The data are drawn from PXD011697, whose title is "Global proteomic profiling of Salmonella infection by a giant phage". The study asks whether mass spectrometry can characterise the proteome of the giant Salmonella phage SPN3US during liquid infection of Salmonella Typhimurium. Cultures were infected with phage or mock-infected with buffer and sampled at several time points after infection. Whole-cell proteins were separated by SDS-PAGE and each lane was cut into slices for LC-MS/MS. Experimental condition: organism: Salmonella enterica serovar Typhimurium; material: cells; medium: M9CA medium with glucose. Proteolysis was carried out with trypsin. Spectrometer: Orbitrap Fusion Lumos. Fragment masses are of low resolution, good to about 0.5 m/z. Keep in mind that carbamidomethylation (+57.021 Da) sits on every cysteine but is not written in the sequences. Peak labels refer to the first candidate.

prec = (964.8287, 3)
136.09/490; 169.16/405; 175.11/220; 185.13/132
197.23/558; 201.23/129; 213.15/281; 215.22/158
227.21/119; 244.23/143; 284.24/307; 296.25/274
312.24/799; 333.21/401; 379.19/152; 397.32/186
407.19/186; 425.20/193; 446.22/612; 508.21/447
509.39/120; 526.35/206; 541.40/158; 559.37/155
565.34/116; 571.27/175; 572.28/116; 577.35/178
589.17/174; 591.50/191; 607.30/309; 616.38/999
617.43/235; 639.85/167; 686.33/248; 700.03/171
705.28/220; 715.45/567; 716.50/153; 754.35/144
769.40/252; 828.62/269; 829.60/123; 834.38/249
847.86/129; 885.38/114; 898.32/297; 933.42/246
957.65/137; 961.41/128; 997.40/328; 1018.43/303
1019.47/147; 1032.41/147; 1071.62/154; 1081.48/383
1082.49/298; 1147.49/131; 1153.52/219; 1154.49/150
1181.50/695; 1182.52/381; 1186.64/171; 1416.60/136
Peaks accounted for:
y1	175.11
y3	333.21
y4	446.22
y5	559.37
y6	616.38
y7	715.45
y8	828.62
y9	957.65
y10	1071.62
y11	1186.64
y13	1416.60
b2	185.13
b5	571.27
b6	686.33
b9	961.41
b10	1018.43
b11	1181.50
b11 2+	591.50
b12 2+	639.85
y5-H2O	541.40
y13-H2O 2+	700.03
a11	1153.52
immonium Y	136.09
y6 M+1	617.43
y7 M+1	716.50
y8 M+1	829.60
b10 M+1	1019.47
b11 M+1	1182.52
Peptide call: ALTERN(deam)GFAGYPVVTEDNELVGIITGR
Conf.: fairly high, 85%
Next best: ALTER(cit)NGFAGYPVVTEDNELVGIITGR (very low, 5%)
Localization is not certain.
Formula: C127H202N34O43 | Precursor mass error: -0.8 ppm | Intensity explained: 48% | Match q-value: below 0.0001 | Order not shown by the fragments: A1-L2, T3-R5, G7-A9, T15-E16, T25-G26